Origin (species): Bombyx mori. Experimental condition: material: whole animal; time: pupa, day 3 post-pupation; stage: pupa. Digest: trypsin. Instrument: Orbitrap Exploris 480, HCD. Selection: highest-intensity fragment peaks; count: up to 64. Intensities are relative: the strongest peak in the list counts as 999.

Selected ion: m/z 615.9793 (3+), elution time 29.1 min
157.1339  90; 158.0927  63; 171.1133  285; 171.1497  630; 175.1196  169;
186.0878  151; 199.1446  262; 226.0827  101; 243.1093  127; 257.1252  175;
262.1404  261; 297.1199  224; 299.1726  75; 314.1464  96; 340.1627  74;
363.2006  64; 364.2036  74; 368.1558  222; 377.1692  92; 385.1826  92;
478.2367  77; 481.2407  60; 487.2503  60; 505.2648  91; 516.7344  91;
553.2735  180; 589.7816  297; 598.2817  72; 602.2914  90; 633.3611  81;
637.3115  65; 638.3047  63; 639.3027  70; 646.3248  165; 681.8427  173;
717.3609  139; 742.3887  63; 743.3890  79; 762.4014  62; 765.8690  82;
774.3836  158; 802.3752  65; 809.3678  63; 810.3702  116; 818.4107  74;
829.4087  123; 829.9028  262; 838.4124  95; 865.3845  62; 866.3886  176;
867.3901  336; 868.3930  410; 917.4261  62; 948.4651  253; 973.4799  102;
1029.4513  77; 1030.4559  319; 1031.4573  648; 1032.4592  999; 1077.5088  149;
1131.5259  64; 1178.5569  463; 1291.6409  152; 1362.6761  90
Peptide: AVQNAAITEGEEKKDDK (firm, 99%)
Modified residues: none
Calculated mass: 1844.9116 Da
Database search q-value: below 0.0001
From protein: Nucleosome assembly protein (692892, A0A8R2DN66)
Location: 200-216
Taxon: Bombyx mori
Stretches of unproven order: A1-V2, G10-E11, D16-K17
Assigned peaks: b_2 = 171.1133; internal NAA = 257.1252; y_2 = 262.1404; b_3 = 299.1726; internal QNA = 314.1464; y_3 = 377.1692; internal QNAA = 385.1826; y_4-H2O = 487.2503; y_4 = 505.2648; y_10(2+) = 589.7816; y_5 = 633.3611; y_11(2+) = 646.3248; y_12(2+) = 681.8427; y_13(2+) = 717.3609; y_6 = 762.4014; y_14-NH3(2+) = 765.8690; y_14(2+) = 774.3836; y_15-H2O(2+) = 829.4087; y_15-NH3(2+) = 829.9028; y_15(2+) = 838.4124; y_8 = 948.4651; y_9 = 1077.5088; y_10 = 1178.5569; y_11 = 1291.6409; y_12 = 1362.6761